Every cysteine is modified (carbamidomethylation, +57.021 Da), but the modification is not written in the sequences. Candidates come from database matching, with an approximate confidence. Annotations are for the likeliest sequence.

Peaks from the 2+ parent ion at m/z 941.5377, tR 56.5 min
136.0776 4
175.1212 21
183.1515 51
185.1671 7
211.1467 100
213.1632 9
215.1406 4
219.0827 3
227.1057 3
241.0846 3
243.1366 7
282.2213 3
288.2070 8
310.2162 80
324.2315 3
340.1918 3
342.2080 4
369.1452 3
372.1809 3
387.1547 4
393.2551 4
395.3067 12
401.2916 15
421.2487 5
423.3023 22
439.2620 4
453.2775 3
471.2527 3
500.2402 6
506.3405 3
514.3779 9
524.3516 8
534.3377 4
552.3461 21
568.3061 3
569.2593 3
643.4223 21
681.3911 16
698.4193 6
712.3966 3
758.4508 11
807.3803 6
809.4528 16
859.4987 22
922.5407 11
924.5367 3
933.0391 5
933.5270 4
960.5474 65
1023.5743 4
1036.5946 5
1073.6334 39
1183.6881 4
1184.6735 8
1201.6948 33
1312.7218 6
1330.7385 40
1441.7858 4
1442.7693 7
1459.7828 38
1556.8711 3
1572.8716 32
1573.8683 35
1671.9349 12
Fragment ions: 175.1212 (y(1)), 183.1515 (a(2)), 185.1671 (internal LV-CO), 211.1467 (b(2)), 213.1632 (internal LV), 215.1406 (internal LT), 243.1366 (internal LE), 282.2213 (a(3)), 288.2070 (y(2)), 310.2162 (b(3)), 342.2080 (internal VLE), 369.1452 (internal EEQ-H2O), 372.1809 (internal LEE), 387.1547 (internal EEQ), 395.3067 (a(4)), 401.2916 (y(3)), 423.3023 (b(4)), 471.2527 (internal VLEE), 500.2402 (internal LEEQ), 514.3779 (y(4)), 524.3516 (a(5)), 534.3377 (b(5)-H2O), 552.3461 (b(5)), 643.4223 (y(5)), 681.3911 (b(6)), 758.4508 (y(6)), 809.4528 (b(7)), 859.4987 (y(7)), 922.5407 (b(8)), 960.5474 (y(8)), 1073.6334 (y(9)), 1183.6881 (y(10)-H2O), 1184.6735 (y(10)-NH3), 1201.6948 (y(10)), 1312.7218 (y(11)-H2O), 1330.7385 (y(11)), 1459.7828 (y(12)), 1572.8716 (y(13)), 1573.8683 (y(13) M+1), 1671.9349 (y(14))
Putative peptide: PLVLEEQLTTDEILIR
Posterior probability: 99%
Mods: none
Elemental formula: C84H144N20O28
Error: +7.9 ppm
Matched intensity: 90%
From protein: Glutaryl-CoA dehydrogenase, mitochondrial (GCDH, Q92947)

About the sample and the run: The sample was taken from Homo sapiens. Spectra were acquired by HCD fragmentation.